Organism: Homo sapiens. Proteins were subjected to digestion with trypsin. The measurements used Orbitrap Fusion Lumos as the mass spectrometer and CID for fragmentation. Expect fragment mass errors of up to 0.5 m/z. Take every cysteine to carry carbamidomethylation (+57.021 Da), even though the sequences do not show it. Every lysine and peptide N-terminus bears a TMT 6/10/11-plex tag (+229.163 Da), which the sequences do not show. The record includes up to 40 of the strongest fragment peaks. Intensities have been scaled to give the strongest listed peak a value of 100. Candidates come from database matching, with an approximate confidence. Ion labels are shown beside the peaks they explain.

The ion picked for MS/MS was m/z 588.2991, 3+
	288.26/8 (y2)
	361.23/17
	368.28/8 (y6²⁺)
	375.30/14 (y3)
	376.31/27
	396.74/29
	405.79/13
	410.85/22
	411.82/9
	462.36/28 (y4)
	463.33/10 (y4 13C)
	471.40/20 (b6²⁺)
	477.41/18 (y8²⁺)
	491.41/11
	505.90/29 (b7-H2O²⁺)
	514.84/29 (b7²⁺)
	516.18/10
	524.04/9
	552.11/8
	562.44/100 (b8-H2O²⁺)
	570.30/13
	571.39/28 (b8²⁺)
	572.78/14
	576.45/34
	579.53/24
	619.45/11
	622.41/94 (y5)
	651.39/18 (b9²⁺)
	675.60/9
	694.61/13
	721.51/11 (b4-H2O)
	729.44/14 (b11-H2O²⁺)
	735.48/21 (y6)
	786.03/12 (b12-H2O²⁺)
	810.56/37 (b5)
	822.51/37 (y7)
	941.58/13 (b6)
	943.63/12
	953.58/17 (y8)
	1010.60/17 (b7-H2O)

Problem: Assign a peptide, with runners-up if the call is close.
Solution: FFQSAMSICSSLR
Probability: 99%
Runners-up: -

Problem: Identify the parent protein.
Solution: Small ribosomal subunit protein mS39 (PTCD3, Q96EY7), residues 415 to 427.

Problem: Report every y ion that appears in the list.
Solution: y2, y3, y4, y5, y6, y7 and y8.

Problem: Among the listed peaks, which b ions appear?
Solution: b5, b6, b7, b8 and b9.

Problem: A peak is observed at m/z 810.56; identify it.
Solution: m/z 810.56 is assigned as b5, that is, the first 5 residues (FFQSA), charge 1+.